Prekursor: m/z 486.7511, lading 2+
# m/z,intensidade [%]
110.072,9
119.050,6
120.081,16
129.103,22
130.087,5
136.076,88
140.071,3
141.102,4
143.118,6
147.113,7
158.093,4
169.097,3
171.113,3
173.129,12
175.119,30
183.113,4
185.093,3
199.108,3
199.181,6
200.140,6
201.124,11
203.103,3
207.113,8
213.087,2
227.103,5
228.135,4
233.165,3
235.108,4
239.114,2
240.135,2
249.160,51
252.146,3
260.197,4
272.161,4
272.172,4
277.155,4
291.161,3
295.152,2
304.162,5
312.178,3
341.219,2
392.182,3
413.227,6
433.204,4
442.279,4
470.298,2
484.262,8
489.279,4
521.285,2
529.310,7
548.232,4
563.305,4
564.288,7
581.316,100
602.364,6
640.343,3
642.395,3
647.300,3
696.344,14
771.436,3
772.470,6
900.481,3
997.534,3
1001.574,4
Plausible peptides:
#1 YIDPATHR - confident
Mods: none
Monoisotopic mass: 971.4825 Da
Share of listed intensity explained: 61%
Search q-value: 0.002
Protein: Fatty acid synthase (Fasn, P19096)
Residues: 1057-1064
Termini: one end was not made by the enzyme
Residues whose order the peaks leave open: Y1-I2
Ions assigned:
y5	581.316
imm(Y)	136.076
a2	249.160
y1	175.119
y6	696.344
imm(H)	110.072
y4	484.262
y5-NH3	564.288
y3	413.227
y1-NH3	158.093
b2	277.155
int PA-CO	141.102
y5-H2O	563.305
int DP-CO	185.093
int PA	169.097
y2	312.178
y5++	291.161
b3	392.182
int TH	239.114
int DP	213.087
y2-NH3	295.152

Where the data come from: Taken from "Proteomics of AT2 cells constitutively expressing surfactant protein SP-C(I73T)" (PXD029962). Source organism: Mus musculus. Sample conditions: strain: C57BL/6J; material: isolated lung alveolar type 2 cells; genotype: Sftpc I73T knock-in with Emc3 deletion in AT2 cells (I73T/CreERT;Emc3 flox/flox). Protease used: trypsin. Instrument: Q Exactive HF (fragmentation by HCD).